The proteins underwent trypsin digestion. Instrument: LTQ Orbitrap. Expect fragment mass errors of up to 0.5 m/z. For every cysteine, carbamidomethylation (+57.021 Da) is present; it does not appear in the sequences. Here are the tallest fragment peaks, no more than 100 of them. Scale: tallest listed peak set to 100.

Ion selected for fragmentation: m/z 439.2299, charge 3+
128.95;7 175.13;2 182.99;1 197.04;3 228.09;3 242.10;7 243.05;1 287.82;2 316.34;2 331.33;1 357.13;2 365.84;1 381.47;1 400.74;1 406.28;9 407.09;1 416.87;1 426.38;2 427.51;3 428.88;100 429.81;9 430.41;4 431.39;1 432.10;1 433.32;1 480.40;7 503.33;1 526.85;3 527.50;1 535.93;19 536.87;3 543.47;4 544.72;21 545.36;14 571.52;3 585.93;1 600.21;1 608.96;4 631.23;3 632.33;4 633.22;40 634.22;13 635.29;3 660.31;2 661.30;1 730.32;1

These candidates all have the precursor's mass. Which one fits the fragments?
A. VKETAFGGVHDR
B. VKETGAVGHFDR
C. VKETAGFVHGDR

Selected: B, VKETGAVGHFDR.

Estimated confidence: confident, 99%
Marked peaks: 228.09 [b2], 316.34 [y5(2+)], 406.28 [y11(3+)], 480.40 [y9(2+)], 535.93 [y10-H2O(2+)], 544.72 [y10(2+)], 571.52 [b11(2+)], 608.96 [y11(2+)], 631.23 [y5]